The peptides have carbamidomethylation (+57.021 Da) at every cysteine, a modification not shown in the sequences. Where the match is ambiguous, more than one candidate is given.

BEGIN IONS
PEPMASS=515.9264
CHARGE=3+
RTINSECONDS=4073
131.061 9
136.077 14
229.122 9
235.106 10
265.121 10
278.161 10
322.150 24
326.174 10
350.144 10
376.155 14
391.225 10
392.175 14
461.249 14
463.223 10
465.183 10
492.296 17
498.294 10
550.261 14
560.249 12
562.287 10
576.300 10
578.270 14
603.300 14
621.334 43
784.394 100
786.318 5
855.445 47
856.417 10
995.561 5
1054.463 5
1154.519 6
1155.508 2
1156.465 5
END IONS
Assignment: LDYWLAYETIMK, almost certain
Molecular formula: C74H108N14O20S
Mass error: -0.7 ppm
Explained intensity: 66%
Cleavages seen: 9 of 11
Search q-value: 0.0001
Measured neutral mass: 1544.757 Da
Order not fixed by the main ion series: L1-D2, M11-K12
Ions assigned:
278.161 y2
391.225 y3
492.296 y4
621.334 y5
784.394 y6
855.445 y7
229.122 b2
392.175 b3
578.270 b4
1054.463 b8
1155.508 b9
603.300 y5-H2O
560.249 b4-H2O
235.106 AY internal
465.183 DYW internal
136.077 imm. Y

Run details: The protein sample was treated with trypsin for digestion.